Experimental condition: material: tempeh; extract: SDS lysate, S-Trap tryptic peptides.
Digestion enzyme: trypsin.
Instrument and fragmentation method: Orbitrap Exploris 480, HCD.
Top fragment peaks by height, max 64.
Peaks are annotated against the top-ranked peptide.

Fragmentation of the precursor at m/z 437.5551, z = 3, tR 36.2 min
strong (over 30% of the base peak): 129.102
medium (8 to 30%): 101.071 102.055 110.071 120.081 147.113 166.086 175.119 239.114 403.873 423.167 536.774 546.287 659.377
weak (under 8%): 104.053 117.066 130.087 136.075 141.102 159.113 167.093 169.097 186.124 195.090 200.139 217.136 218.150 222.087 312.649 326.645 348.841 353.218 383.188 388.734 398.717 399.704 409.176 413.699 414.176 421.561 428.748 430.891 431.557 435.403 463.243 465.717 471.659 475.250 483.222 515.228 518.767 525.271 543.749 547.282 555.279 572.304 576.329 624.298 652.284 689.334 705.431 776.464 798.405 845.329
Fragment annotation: y1 +K (147.113); y2 +A (218.150); y4 +EQ (475.250); y5 +A (546.287); y6 +L (659.377); y7^2 +H (398.717); y8^2 +E (463.243); y9^2 +F (536.774); y10^3 +H (403.873); b2 +TH (239.114); b4 +FE (515.228); b5 +H (652.284); b5^2 (326.645); b6^2 +L (383.188); b8^2 +AE (483.222); y1-H2O (129.102); y1-NH3 (130.087); y2-H2O (200.139); precursor-H2O^3 (431.557); internal-HFE (414.176); Imm-Q (101.071); Imm-E (102.055); Imm-H (110.071); Imm-F (120.081)
Match: THFEHLAEQAK
Probability: 99%
Not ruled out: none
Modifications: none; Matched intensity: 61%; Bonds covered: 10 of 10; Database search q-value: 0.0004; Observed mass: 1309.643 Da; Peptide ends: one end was not made by the enzyme; Stretches of unproven order: none